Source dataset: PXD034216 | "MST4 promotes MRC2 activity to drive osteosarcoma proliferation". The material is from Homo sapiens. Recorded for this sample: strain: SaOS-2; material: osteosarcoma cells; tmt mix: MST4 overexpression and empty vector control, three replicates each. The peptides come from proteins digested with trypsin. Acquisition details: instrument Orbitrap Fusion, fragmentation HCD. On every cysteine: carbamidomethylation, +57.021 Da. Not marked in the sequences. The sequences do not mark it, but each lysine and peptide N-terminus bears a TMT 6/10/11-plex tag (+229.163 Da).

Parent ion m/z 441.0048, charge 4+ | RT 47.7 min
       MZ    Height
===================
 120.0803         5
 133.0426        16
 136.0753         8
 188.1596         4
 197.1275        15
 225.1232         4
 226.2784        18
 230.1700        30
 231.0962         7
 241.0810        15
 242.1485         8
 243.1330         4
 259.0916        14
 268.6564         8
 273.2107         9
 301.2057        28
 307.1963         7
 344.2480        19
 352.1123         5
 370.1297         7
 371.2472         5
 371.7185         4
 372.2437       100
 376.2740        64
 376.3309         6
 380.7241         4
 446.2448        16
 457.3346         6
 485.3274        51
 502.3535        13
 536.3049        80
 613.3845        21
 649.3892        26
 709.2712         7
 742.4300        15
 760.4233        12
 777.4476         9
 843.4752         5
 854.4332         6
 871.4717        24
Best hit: AALQEELQLCK
Chance of being right: 0.99
PTMs: only the fixed ones; Chemical formula: C71[13C]8H135N17[15N]2O23S; Theoretical neutral mass: 1759.9908 Da; Mass error: -0.4 ppm; Matched intensity: 81%; Bonds covered: 10 of 10; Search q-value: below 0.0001; Source protein: Fatty acid synthase (FASN, P49327); Position in protein: 1132-1142; Protein's organism: Homo sapiens; Neutral mass: 1759.990 Da
Ions assigned:
133.0426: imm. C(cam)
225.1232: EL-H2O internal
230.1700: whole tag
231.0962: EE-CO internal
241.0810: EE-H2O internal
242.1485: LQ internal
243.1330: EL internal
259.0916: EE internal
268.6564: y2(2+)
273.2107: a1
301.2057: b1
344.2480: a2
372.2437: b2
376.2740: y1
457.3346: a3
485.3274: b3
536.3049: y2
613.3845: b4
649.3892: y3
742.4300: b5
760.4233: y4-NH3
777.4476: y4
843.4752: a6
871.4717: b6